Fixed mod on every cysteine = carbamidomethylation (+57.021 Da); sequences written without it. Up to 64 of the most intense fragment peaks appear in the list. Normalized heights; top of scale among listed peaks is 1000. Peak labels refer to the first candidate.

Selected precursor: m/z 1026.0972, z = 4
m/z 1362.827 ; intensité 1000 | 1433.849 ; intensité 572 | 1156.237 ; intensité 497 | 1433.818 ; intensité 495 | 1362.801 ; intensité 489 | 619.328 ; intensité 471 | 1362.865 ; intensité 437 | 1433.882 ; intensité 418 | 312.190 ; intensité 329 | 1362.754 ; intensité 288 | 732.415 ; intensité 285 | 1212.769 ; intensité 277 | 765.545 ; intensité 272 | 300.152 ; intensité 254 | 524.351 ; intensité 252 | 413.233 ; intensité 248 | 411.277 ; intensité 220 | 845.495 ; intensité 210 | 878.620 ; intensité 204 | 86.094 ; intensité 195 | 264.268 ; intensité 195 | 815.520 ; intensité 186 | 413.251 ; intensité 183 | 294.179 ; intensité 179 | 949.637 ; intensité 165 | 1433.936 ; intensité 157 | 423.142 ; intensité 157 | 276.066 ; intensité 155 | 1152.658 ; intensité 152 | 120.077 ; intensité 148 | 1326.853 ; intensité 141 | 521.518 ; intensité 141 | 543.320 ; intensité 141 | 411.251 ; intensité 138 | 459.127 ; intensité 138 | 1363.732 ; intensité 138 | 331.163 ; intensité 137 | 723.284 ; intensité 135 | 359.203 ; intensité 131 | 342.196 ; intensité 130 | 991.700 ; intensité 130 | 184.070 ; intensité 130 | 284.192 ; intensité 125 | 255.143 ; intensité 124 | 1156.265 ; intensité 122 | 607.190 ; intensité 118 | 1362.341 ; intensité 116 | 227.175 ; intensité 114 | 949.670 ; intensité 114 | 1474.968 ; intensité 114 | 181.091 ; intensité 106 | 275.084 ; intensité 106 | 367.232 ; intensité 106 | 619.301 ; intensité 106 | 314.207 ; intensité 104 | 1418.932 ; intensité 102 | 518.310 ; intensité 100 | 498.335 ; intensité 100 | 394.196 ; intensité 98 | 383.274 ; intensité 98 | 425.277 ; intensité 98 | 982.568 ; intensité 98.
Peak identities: {"y3": 359.20, "y5": 619.33, "y6": 732.42, "y7": 845.50, "y8": 982.57, "y10": 1152.66, "y12": 1362.80, "y13": 1433.82, "y21^2": 1156.24, "y22^2": 1212.77, "y25^2": 1362.34, "b3": 423.14, "b6": 723.28, "y2-17": 255.14, "b5-17": 607.19, "internal TLV": 314.21, "internal STAA": 331.16, "internal ILPT": 425.28, "internal PLGLH": 518.31, "internal PTLVI": 524.35, "L/I immonium": 86.09}
Leading candidate: FDCNSVSTAAVLLADILPTLVIKLLAPLGLHLLPYSPR
Assignment confidence: very likely, 90%
Intensity explained: 36%; Backbone bonds with an ion: 13 of 37; Protein: Battenin (CLN3, Q13286); Taxon: Homo sapiens; Order not shown by the fragments: F1-C3, N4-V6, S7-L13, A14-I16, P18-L25, P27-L28, G29-L30, P34-Y35, S36-R38

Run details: Species of origin: Homo sapiens. The peptides come from proteins digested with trypsin. The mass spectrometer used for acquisition was TripleTOF 5600.